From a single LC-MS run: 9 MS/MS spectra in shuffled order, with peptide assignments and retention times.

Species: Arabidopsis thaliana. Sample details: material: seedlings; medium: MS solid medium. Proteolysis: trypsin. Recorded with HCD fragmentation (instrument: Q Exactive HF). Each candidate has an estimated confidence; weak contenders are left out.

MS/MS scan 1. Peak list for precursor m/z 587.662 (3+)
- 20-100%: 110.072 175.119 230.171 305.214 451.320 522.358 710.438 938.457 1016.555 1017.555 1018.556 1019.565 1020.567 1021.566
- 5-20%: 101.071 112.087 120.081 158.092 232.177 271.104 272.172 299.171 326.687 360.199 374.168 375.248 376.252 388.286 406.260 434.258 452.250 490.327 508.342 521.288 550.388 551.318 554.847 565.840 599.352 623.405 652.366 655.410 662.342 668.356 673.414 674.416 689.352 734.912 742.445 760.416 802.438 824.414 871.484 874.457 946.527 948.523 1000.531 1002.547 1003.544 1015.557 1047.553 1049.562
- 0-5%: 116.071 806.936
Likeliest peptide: [+304.2071]-M[+15.9949]VTGDNISTAK[+304.2071] (prob. 99%)
Matched peaks: [(451.320, "y1"), (522.358, "y2"), (623.405, "y3"), (710.438, "y4"), (452.250, "b1"), (551.318, "b2"), (652.366, "b3"), (824.414, "b5"), (938.457, "b6"), (760.416, "b5-CH4SO"), (874.457, "b6-CH4SO"), (305.214, "tag ion")]
Recorded at 38.3 min

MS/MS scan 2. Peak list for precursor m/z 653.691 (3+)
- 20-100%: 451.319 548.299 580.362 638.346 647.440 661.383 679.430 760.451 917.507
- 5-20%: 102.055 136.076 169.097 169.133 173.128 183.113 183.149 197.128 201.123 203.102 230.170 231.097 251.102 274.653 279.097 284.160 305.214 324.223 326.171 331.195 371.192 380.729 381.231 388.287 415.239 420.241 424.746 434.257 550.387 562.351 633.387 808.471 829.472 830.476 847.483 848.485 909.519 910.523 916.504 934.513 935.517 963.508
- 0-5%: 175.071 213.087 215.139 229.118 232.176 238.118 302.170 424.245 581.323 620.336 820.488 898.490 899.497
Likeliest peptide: [+304.2071]-EFGPIDYDAPVK[+304.2071] (prob. 90%)
Matched peaks: [(451.319, "y1"), (550.387, "y2"), (647.440, "y3"), (324.223, "y3^2"), (434.257, "b1"), (581.323, "b2"), (638.346, "b3"), (848.485, "b5"), (963.508, "b6"), (620.336, "b3-H2O"), (830.476, "b5-H2O"), (820.488, "a5"), (935.517, "a6"), (326.171, "internal PID"), (102.055, "immonium E"), (136.076, "immonium Y"), (305.214, "tag ion")]
Likely co-fragmented peptide: [+304.2071]-DQIVSSLTEVEK[+304.2071], 3+, precursor 652.71. Ions: b2 548.299, y2 580.362, b3 661.383, y3 679.430, b4 760.451, y4 808.471, b5 847.483, y5 909.519, b6 934.513
Recorded at 71.9 min

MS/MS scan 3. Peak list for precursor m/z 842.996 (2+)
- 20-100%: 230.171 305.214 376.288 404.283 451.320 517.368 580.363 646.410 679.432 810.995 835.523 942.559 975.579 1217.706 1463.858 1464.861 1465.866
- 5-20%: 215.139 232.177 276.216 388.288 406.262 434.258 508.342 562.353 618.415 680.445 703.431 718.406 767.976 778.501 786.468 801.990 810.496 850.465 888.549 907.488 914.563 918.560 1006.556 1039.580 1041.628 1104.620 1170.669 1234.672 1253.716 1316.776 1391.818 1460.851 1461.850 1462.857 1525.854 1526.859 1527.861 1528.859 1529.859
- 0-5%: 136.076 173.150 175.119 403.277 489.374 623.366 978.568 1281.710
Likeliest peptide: [+304.2071]-VLEGM[+15.9949]GVVEK[+304.2071] (prob. 99%)
Matched peaks: [(451.320, "y1"), (580.363, "y2"), (679.432, "y3"), (778.501, "y4"), (835.523, "y5"), (1039.580, "y7"), (1281.710, "y9"), (404.283, "b1"), (517.368, "b2"), (646.410, "b3"), (703.431, "b4"), (850.465, "b5"), (907.488, "b6"), (1006.556, "b7"), (1234.672, "b9"), (562.353, "y2-H2O"), (918.560, "y6-CH4SO"), (975.579, "y7-CH4SO"), (1104.620, "y8-CH4SO"), (1217.706, "y9-CH4SO"), (786.468, "b5-CH4SO"), (942.559, "b7-CH4SO"), (1041.628, "b8-CH4SO"), (1170.669, "b9-CH4SO"), (376.288, "a1"), (489.374, "a2"), (618.415, "a3"), (978.568, "a7"), (810.995, "p-CH4SO^2"), (305.214, "tag ion")]
Recorded at 54.3 min

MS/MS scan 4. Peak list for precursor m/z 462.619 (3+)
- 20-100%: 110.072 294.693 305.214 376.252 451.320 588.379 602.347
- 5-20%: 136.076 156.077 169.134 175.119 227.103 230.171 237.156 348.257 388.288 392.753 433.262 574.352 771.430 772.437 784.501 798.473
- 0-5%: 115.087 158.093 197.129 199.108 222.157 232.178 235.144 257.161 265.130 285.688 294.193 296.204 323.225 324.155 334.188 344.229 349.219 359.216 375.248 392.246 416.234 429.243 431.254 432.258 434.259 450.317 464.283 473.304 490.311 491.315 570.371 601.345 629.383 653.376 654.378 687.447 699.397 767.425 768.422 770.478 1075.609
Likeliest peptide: [+304.2071]-APEPVHK[+304.2071] (prob. 99%)
Matched peaks: [(451.320, "y1"), (588.379, "y2"), (294.693, "y2^2"), (687.447, "y3"), (344.229, "y3^2"), (784.501, "y4"), (392.753, "y4^2"), (376.252, "b1"), (473.304, "b2"), (602.347, "b3"), (699.397, "b4"), (798.473, "b5"), (570.371, "y2-H2O"), (348.257, "a1"), (574.352, "a3"), (770.478, "a5"), (169.134, "internal PV-CO"), (197.129, "internal PV"), (199.108, "internal PE-CO"), (227.103, "internal PE"), (324.155, "internal PEP"), (334.188, "internal PVH"), (110.072, "immonium H"), (305.214, "tag ion")]
Recorded at 25.8 min

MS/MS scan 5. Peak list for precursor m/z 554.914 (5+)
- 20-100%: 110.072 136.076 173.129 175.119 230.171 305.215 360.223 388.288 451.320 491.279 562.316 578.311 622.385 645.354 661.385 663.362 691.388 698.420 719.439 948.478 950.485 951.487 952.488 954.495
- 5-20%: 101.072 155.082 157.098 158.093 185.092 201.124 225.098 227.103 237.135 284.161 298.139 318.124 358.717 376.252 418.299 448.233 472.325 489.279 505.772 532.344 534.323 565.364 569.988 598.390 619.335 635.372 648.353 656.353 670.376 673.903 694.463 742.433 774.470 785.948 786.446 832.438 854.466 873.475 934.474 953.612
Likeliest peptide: [+304.2071]-ADATVTTVHSHTK[+304.2071]DPEAIIR (prob. 99%)
Matched peaks: [(175.119, "y1"), (472.325, "y4"), (698.420, "y6"), (673.903, "y9^2"), (742.433, "y10^2"), (785.948, "y11^2"), (569.988, "y12^3"), (670.376, "y15^3"), (376.252, "b1"), (491.279, "b2"), (562.316, "b3"), (663.362, "b4"), (158.093, "y1-NH3"), (645.354, "b4-H2O"), (534.323, "a3"), (635.372, "a4"), (298.139, "internal PEA"), (786.446, "internal HTK[+304.2071]D"), (110.072, "immonium H"), (305.215, "tag ion")]
Recorded at 42.3 min

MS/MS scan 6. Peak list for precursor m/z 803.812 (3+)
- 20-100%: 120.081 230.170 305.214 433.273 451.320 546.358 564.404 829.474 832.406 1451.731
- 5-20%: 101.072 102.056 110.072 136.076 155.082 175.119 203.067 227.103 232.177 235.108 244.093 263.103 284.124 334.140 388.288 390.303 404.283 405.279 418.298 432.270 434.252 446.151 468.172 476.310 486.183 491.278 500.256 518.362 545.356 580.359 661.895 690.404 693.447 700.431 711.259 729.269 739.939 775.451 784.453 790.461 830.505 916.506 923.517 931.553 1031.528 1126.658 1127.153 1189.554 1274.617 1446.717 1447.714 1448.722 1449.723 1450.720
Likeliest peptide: [+304.2071]-VK[+304.2071]DELEGVTHELK[+304.2071] (prob. 99%)
Matched peaks: [(451.320, "y1"), (564.404, "y2"), (693.447, "y3"), (830.505, "y4"), (931.553, "y5"), (404.283, "b1"), (476.310, "b3^2"), (661.895, "b6^2"), (690.404, "b7^2"), (739.939, "b8^2"), (790.461, "b9^2"), (923.517, "b11^2"), (102.056, "immonium E"), (110.072, "immonium H"), (305.214, "tag ion")]
Recorded at 69.5 min

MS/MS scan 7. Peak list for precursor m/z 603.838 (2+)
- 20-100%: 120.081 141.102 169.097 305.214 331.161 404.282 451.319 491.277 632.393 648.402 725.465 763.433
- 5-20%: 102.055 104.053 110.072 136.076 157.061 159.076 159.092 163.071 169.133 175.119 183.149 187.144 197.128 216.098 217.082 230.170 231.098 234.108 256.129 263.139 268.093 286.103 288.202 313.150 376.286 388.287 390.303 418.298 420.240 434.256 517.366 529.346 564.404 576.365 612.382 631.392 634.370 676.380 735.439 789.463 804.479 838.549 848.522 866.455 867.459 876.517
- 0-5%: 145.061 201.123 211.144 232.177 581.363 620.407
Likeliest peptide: [+304.2071]-VLDMIPASG (prob. 99%)
Matched peaks: [(163.071, "y2"), (234.108, "y3"), (331.161, "y4"), (404.282, "b1"), (517.366, "b2"), (632.393, "b3"), (763.433, "b4"), (876.517, "b5"), (145.061, "y2-H2O"), (216.098, "y3-H2O"), (313.150, "y4-H2O"), (376.286, "a1"), (735.439, "a4"), (848.522, "a5"), (256.129, "internal PAS"), (104.053, "immonium M"), (305.214, "tag ion")]
Recorded at 77.2 min

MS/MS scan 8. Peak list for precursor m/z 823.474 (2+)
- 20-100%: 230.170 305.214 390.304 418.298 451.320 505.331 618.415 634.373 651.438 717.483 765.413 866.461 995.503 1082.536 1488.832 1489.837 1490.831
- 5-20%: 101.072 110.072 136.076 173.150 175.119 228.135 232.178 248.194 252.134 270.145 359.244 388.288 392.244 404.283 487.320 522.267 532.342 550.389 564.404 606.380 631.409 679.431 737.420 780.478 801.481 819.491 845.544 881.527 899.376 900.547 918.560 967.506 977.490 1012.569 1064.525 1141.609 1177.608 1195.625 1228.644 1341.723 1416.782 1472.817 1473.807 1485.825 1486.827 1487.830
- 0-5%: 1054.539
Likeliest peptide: [+304.2071]-LSEMTESIK[+304.2071] (prob. 85%); or [+304.2071]-ISEMTESIK[+304.2071] (prob. 10%)
I/L variants: identical fragment masses.
Matched peaks (top candidate): [(451.320, "y1"), (564.404, "y2"), (651.438, "y3"), (780.478, "y4"), (881.527, "y5"), (1012.569, "y6"), (1141.609, "y7"), (1228.644, "y8"), (418.298, "b1"), (505.331, "b2"), (634.373, "b3"), (765.413, "b4"), (866.461, "b5"), (995.503, "b6"), (1082.536, "b7"), (1195.625, "b8"), (487.320, "b2-H2O"), (977.490, "b6-H2O"), (1064.525, "b7-H2O"), (1177.608, "b8-H2O"), (390.304, "a1"), (606.380, "a3"), (737.420, "a4"), (967.506, "a6"), (1054.539, "a7"), (305.214, "tag ion")]
Recorded at 63.1 min

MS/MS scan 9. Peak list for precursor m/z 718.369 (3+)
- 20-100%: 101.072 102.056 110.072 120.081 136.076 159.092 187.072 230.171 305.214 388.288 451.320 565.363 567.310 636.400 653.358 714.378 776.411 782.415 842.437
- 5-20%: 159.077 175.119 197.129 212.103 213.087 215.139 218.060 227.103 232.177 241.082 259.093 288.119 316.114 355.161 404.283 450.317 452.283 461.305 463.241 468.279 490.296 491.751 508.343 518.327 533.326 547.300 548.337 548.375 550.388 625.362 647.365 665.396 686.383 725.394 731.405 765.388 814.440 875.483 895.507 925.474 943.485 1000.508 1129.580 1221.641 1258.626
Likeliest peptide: [+304.2071]-FDFQTGEEIGC[+57.0215]NK[+304.2071] (prob. 99%)
Matched peaks: [(451.320, "y1"), (565.363, "y2"), (725.394, "y3"), (782.415, "y4"), (895.507, "y5"), (452.283, "b1"), (567.310, "b2"), (714.378, "b3"), (842.437, "b4"), (943.485, "b5"), (1000.508, "b6"), (548.337, "y2-NH3"), (765.388, "y4-NH3"), (925.474, "b5-H2O"), (686.383, "a3"), (814.440, "a4"), (159.077, "internal TG"), (187.072, "internal GE"), (218.060, "internal GC[+57.0215]"), (241.082, "internal EE-H2O"), (259.093, "internal EE"), (288.119, "internal TGE"), (316.114, "internal GEE"), (101.072, "immonium Q"), (102.056, "immonium E"), (120.081, "immonium F"), (305.214, "tag ion")]
Recorded at 69.0 min